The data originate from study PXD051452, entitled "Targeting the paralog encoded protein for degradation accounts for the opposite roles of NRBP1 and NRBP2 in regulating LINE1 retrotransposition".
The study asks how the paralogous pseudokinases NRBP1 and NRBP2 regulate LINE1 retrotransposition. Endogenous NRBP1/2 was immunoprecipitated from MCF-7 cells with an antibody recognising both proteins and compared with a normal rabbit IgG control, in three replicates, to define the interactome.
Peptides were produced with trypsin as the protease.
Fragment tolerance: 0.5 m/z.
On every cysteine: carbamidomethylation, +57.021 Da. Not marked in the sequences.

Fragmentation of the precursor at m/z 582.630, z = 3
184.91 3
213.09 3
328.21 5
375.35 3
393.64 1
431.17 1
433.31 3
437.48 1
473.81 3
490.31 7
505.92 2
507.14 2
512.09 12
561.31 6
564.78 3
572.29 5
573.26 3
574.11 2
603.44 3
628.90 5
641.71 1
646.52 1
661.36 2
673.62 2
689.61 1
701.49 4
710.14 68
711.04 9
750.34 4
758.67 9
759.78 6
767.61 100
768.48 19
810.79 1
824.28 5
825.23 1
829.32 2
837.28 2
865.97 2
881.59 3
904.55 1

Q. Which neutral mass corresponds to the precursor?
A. Mass (neutral) 1744.868 Da, computed as (m/z − 1.00728) × 3.

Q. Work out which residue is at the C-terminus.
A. Arginine (R).

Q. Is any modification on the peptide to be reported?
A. Yes. Mods: oxidation on M10.

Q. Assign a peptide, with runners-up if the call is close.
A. VLDPEKQADM(ox)LDSLR
Chance of being right: 0.99
Alternative assignments: none close

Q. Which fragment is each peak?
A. 767.61 y13 2+ | 710.14 y12 2+ | 512.09 y13 3+ | 758.67 y13-H2O 2+ | 490.31 y4 | 328.21 b3 | 572.29 b10 2+ | 628.90 b11 2+ | 824.28 y14 2+ | 750.34 y6 | 375.35 y3 | 603.44 y5 | 881.59 b8 | 433.31 y7 2+

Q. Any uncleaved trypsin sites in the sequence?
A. 1 left uncut: after K6.

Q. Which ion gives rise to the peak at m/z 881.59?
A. At m/z 881.59: b8, corresponding to the first 8 residues (VLDPEKQA), charge 1+.